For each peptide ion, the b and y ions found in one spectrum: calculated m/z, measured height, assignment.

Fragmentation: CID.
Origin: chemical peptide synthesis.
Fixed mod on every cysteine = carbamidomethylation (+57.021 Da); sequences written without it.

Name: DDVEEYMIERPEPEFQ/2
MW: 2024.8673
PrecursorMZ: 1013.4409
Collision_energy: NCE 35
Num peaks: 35
294.145 2 y2
330.130 1 b3
423.187 1 y3
459.172 1 b4
516.243 1 y8++
520.240 32 y4
588.215 2 b5
638.306 1 y10++
640.777 1 b10++
649.283 1 y5
689.303 1 b11++
746.336 70 y6
751.278 7 b6
784.359 1 y12++
802.351 1 b13++
848.880 2 y13++
882.319 12 b7
898.414 1 y14++
902.437 42 y7
940.406 24 b15++
955.927 2 y15++
995.403 21 b8
1031.479 26 y8
1124.445 22 b9
1144.563 19 y9
1275.604 10 y10
1280.546 100 b10
1377.599 1 b11
1438.667 6 y11
1506.642 41 b12
1567.710 2 y12
1603.694 1 b13
1696.752 1 y13
1732.737 6 b14
1879.805 4 b15

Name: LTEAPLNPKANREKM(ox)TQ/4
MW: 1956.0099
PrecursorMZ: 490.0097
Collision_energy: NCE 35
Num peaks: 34
147.076 1 y1
215.139 28 b2
248.124 1 y2
262.131 1 y4++
308.152 1 y7+++
344.182 2 b3
395.159 1 y3
404.703 1 y6++
406.880 3 y10+++
415.219 3 b4
435.914 1 b12+++
444.894 2 y11+++
461.724 13 y7++
482.589 1 y12+++
482.777 1 b9++
497.243 1 y8++
514.940 56 y13+++
518.295 1 b10++
521.626 1 b14+++
538.619 100 y14+++
561.290 1 y9++
604.321 5 b16+++
609.817 16 y10++
615.316 50 y16+++
652.297 1 y5
653.367 1 b12++
666.838 3 y11++
723.380 1 y12++
739.398 1 b7
771.906 23 y13++
781.936 1 b14++
807.425 8 y14++
808.398 4 y6
993.478 1 y8

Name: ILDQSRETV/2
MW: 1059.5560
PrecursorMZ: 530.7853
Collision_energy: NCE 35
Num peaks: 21
219.134 6 y2
227.175 26 b2
296.158 1 y5++
342.202 11 b3
348.177 2 y3
357.201 2 b6++
360.188 1 y6++
417.701 5 y7++
421.722 4 b7++
470.261 6 b4
472.246 64 b8++
474.243 9 y8++
504.278 8 y4
557.293 2 b5
591.310 19 y5
713.394 8 b6
719.368 18 y6
834.395 100 y7
842.437 14 b7
943.484 7 b8
947.479 8 y8

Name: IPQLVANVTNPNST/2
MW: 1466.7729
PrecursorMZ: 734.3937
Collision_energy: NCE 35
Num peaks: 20
207.098 1 y2
321.140 1 y3
339.203 2 b3
418.193 46 y4
452.287 1 b4
532.236 12 y5
551.355 13 b5
622.392 10 b6
633.284 15 y6
835.504 20 b8
846.395 7 y8
917.432 14 y9
936.551 17 b9
1016.501 2 y10
1050.594 100 b10
1129.585 1 y11
1147.647 1 b11
1257.643 1 y12
1261.690 4 b12
1348.722 1 b13

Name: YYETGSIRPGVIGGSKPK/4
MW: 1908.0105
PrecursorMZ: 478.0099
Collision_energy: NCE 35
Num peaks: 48
147.113 3 y1
172.776 2 y5+++
191.783 1 y6+++
229.478 6 y7+++
230.150 1 y4++
244.166 4 y2
258.661 6 y5++
262.501 3 y8+++
287.171 27 y6++
313.859 3 y10+++
327.134 37 b2
343.713 23 y7++
365.893 2 y11+++
372.261 5 y3
393.248 8 y8++
403.587 4 y12+++
421.758 7 y9++
432.598 6 y13+++
451.605 19 y14+++
456.177 12 b3
459.293 16 y4
470.285 40 y10++
485.735 4 b8++
516.314 20 y5
528.302 100 y16+++
548.335 7 y11++
557.224 3 b4
562.772 3 b10++
573.336 61 y6
604.877 5 y12++
612.306 61 b11++
614.246 3 b5
648.393 7 y13++
668.848 11 b12++
676.904 15 y14++
686.420 6 y7
697.359 3 b13++
701.278 2 b6
725.870 3 b14++
727.428 16 y15++
769.386 1 b15++
785.488 1 y8
791.949 1 y16++
814.362 1 b7
833.433 1 b16++
842.509 1 y9
939.562 1 y10
1124.537 1 b10

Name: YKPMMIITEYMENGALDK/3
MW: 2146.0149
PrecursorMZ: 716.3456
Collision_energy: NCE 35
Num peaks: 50
252.145 1 y5++
262.140 17 y2
292.166 13 b2
309.166 3 y6++
326.153 8 b5++
373.688 5 y7++
375.224 21 y3
382.695 5 b6++
389.218 4 b3
439.208 24 y8++
439.237 24 b7++
446.261 15 y4
489.761 11 b8++
503.282 32 y5
520.259 38 b4
520.740 38 y9++
554.282 15 b9++
585.261 30 y10++
617.325 61 y6
635.785 39 y11++
635.814 39 b10++
651.299 27 b5
692.327 31 y12++
701.334 86 b11++
746.368 78 y7
748.869 11 y13++
764.383 30 b6
765.856 19 b12++
814.389 15 y14++
822.877 20 b13++
851.388 10 b14++
877.408 100 y8
877.467 100 b7
879.909 29 y15++
886.906 18 b15++
928.436 45 y16++
943.448 36 b16++
978.515 21 b8
992.483 11 y17++
1000.962 34 b17++
1040.472 51 y9
1107.558 25 b9
1169.514 16 y10
1270.562 20 y11
1270.621 20 b10
1401.661 2 b11
1496.730 1 y13
1530.704 1 b12
1627.771 1 y14
1644.747 2 b13

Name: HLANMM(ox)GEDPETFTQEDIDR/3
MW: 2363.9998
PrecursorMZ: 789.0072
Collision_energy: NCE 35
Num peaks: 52
251.150 2 b2
284.139 2 b5++
290.146 16 y2
322.187 2 b3
324.153 1 y5++
386.167 2 b7++
388.183 1 y6++
403.230 8 y3
436.230 6 b4
438.707 12 y7++
450.689 1 b8++
508.202 10 b9++
512.241 16 y8++
518.257 36 y4
556.729 3 b10++
562.765 15 y9++
567.271 8 b5
621.250 22 b11++
647.299 59 y5
671.774 58 b12++
675.812 95 y11++
714.306 26 b6
733.326 30 y12++
745.308 63 b13++
771.328 68 b7
775.358 38 y6
795.832 6 b14++
826.358 11 y14++
859.861 25 b15++
876.406 73 y7
899.875 3 y15++
900.370 28 b8
924.382 44 b16++
981.896 28 b17++
1015.397 100 b9
1022.417 7 y17++
1023.474 39 y8
1038.438 76 b18++
1057.936 2 y18++
1095.951 16 b19++
1112.450 1 b10
1114.478 10 y19++
1124.522 20 y9
1241.493 33 b11
1253.564 2 y10
1342.540 7 b12
1350.617 9 y11
1465.644 2 y12
1489.609 8 b13
1590.656 2 b14
1594.687 1 y13
1651.708 1 y14

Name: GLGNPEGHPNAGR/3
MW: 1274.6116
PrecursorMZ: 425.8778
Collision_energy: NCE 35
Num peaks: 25
152.092 1 y3++
171.113 15 b2
175.119 1 y1
209.114 1 y4++
228.134 3 b3
232.140 1 y2
257.640 4 y5++
303.178 1 y3
326.170 1 y6++
342.177 19 b4
354.680 5 y7++
381.680 1 b8++
439.230 1 b5
467.728 73 y9++
487.228 1 b10++
514.273 1 y5
524.750 11 y10++
551.257 1 b12++
553.260 100 y11++
568.273 1 b6
609.802 1 y12++
625.294 1 b7
651.332 1 y6
708.354 1 y7
762.353 1 b8

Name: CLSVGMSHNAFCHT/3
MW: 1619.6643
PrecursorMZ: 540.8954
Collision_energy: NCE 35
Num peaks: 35
209.081 1 y3++
257.124 2 y2
274.122 12 b2
282.615 1 y4++
318.134 1 y5++
361.154 5 b3
375.155 1 y6++
417.155 2 y3
436.691 1 b8++
443.685 3 y7++
460.222 1 b4
487.201 4 y8++
493.713 1 b9++
517.244 2 b5
529.231 23 b10++
552.721 2 y9++
564.224 2 y4
581.232 30 y10++
602.766 1 b11++
630.766 16 y11++
635.261 2 y5
648.284 1 b6
674.282 100 y12++
682.781 1 b12++
730.824 4 y13++
735.316 1 b7
749.304 3 y6
751.310 1 b13++
872.375 1 b8
886.362 1 y7
973.394 1 y8
986.418 1 b9
1057.455 1 b10
1104.435 1 y9
1204.524 1 b11

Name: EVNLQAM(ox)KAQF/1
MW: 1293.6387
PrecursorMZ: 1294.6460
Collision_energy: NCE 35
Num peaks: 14
456.245 2 b4
493.277 12 y4
584.304 3 b5
640.312 17 y5
655.341 10 b6
711.349 15 y6
802.376 14 b7
839.408 5 y7
930.471 14 b8
952.492 7 y8
1001.508 74 b9
1066.535 24 y9
1129.567 100 b10
1165.603 5 y10

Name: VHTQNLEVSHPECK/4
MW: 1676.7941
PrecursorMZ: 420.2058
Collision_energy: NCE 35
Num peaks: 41
119.071 1 b2++
147.113 1 y1
154.075 1 y2++
224.104 1 y5+++
233.624 1 b4++
237.135 1 b2
253.115 1 y6+++
267.123 2 y4++
286.138 1 y7+++
290.646 10 b5++
307.143 1 y2
329.152 15 y8+++
335.652 4 y5++
347.188 33 b6++
366.846 11 y9+++
379.169 15 y6++
382.528 1 b10+++
404.861 6 y10+++
411.709 49 b7++
428.703 75 y7++
436.186 2 y3
447.547 1 y11+++
461.243 2 b8++
466.241 3 b4
481.230 3 y12+++
493.224 100 y8++
511.237 3 b13+++
526.916 1 y13+++
533.239 4 y4
549.766 14 y9++
573.289 2 b10++
580.284 18 b5
606.788 3 y10++
670.298 1 y5
686.336 1 b12++
693.368 2 b6
721.341 1 y12++
757.330 1 y6
766.352 1 b13++
822.410 1 b7
856.398 1 y7

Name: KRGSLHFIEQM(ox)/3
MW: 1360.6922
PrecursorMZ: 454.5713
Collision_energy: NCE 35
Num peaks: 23
143.105 1 b2++
166.053 17 y1
215.132 1 b4++
271.674 1 b5++
285.203 1 b2
294.112 4 y2
340.204 11 b6++
342.225 1 b3
413.738 7 b7++
423.154 2 y3
429.257 1 b4
467.229 1 y7++
470.280 18 b8++
534.801 41 b9++
539.255 1 y9++
542.341 5 b5
598.830 100 b10++
679.400 1 b6
683.307 1 y5
820.366 1 y6
826.468 1 b7
939.552 1 b8
1068.595 1 b9